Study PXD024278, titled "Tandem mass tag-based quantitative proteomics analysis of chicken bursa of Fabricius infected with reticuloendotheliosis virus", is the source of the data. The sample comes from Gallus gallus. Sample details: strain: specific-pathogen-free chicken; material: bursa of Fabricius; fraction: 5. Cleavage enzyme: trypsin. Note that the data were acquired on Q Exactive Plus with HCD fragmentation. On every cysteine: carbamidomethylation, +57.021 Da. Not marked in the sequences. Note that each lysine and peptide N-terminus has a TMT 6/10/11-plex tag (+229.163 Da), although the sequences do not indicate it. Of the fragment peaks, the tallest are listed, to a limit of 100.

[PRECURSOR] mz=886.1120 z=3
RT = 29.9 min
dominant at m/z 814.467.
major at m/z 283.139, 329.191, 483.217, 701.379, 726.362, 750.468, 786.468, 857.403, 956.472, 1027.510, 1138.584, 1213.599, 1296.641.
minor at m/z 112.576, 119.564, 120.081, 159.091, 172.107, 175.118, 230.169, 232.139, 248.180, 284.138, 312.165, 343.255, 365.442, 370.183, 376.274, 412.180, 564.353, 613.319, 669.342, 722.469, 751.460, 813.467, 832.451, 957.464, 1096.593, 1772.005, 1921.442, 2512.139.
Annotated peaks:
175.118	y1
232.139	y2
329.191	y3
669.342	y6
726.362	y7
857.403	y8
956.472	y9
1027.510	y10
1213.599	y12
343.255	b1
701.379	b5
814.467	b6
1096.593	b9
312.165	y3-17
1296.641	y13-64
750.468	b6-64
786.468	a6
283.139	internal PGQ
284.138	internal PW
412.180	internal PGQE
483.217	internal PGQEA
159.091	Imm-W
230.169	cleaved tag
Suggested sequence: LM[+15.9949]GPGLPGQEAM[+15.9949]SVAVMGGPWPGR, probability 99%
Chemical formula: C113[13C]4H187N30[15N]O33S3
Matched intensity: 76%
Backbone bonds with an ion: 13 of 23
Species: Gallus gallus
Neutral mass: 2655.314 Da
Stretches of unproven order: M2-G5, P7-Q9, E10-M12, S13-V14, G19-W21